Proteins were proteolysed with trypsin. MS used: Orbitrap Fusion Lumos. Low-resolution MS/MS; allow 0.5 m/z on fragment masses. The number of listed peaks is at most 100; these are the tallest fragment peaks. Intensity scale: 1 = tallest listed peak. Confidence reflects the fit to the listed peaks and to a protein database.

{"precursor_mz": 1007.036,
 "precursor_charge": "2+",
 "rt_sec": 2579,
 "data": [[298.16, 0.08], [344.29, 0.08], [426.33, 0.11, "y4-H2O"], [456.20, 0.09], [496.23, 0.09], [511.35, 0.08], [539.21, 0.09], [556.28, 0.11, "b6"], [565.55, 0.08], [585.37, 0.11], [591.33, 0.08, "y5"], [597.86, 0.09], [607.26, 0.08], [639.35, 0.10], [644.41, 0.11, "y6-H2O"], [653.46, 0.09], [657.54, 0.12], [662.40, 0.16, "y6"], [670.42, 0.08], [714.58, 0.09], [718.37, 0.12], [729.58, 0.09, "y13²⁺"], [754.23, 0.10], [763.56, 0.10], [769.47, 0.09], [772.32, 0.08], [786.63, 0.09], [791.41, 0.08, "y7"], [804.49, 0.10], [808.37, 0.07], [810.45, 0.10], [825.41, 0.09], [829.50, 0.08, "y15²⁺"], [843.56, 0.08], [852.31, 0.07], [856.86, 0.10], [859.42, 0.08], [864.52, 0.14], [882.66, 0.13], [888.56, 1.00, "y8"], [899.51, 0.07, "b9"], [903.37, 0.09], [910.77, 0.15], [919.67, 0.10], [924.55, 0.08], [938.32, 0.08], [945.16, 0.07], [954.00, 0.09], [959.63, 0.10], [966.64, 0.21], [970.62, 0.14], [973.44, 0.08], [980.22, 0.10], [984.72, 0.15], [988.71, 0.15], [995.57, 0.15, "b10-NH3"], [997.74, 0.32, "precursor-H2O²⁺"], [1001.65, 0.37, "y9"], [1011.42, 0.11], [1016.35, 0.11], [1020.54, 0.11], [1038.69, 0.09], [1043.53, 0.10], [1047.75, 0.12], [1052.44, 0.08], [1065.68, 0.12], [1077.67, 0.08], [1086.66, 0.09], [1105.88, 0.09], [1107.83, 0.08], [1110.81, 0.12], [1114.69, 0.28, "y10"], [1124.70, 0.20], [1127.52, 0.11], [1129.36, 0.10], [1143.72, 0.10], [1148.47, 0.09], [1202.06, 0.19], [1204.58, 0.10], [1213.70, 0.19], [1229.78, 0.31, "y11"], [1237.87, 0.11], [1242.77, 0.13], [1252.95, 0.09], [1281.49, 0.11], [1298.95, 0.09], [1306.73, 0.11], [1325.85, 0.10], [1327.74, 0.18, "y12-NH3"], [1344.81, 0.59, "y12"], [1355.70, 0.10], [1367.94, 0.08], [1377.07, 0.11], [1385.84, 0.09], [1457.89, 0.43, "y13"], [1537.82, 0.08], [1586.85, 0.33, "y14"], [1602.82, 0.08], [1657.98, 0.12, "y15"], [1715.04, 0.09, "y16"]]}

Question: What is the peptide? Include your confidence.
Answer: {"LANGAELDDLLPEAFAVVR": 0.99}

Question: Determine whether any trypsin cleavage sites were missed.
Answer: No missed cleavages.

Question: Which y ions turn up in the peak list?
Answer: y5, y6, y7, y8, y9, y10, y11, y12, y13, y14, y15 and y16.